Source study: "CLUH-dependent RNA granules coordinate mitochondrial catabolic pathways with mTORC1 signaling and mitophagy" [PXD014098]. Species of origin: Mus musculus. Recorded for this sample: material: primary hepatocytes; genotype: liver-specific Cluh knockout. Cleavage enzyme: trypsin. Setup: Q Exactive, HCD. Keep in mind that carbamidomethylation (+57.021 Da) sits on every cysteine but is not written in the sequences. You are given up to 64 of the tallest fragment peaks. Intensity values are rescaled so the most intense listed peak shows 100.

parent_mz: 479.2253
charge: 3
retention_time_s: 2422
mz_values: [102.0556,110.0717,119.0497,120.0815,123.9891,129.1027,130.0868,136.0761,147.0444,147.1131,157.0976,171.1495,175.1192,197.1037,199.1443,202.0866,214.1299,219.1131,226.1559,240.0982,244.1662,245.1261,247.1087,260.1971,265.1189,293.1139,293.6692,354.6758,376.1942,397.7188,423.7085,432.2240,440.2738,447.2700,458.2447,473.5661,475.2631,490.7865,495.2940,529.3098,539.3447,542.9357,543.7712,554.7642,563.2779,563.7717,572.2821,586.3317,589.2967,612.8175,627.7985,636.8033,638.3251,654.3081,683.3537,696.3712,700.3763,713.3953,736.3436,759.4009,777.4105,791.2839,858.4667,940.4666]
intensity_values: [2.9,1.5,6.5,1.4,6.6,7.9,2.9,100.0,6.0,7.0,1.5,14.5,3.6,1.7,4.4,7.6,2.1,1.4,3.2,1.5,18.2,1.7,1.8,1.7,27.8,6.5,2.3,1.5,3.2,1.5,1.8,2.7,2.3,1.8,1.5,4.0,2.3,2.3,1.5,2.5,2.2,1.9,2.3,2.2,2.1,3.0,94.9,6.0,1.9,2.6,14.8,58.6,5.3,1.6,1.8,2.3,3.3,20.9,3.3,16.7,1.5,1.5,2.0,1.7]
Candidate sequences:
1. YEGEYRYVNSR, 99%
PTMs: none; Elemental formula: C63H90N18O21; Calculated mass: 1434.6528 Da; Share of listed intensity explained: 63%; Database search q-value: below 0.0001; Species: Mus musculus; Observed mass: 1434.654 Da
Fragment annotation:
m/z 175.1192: y1
m/z 376.1942: y3
m/z 475.2631: y4
m/z 638.3251: y5
m/z 397.7188: y6 2+
m/z 543.7712: y8 2+
m/z 572.2821: y9 2+
m/z 636.8033: y10 2+
m/z 293.1139: b2
m/z 245.1261: y2-NH3
m/z 940.4666: y7-NH3
m/z 563.2779: y9-H2O 2+
m/z 563.7717: y9-NH3 2+
m/z 627.7985: y10-H2O 2+
m/z 265.1189: a2
m/z 102.0556: E immonium
m/z 136.0761: Y immonium
Probably mixed in: GRPFDYNGPREK (3+, m/z 479.24): y1 147.1131, b2 214.1299, y4 529.3098, y5 586.3317, y6 700.3763, b6 736.3436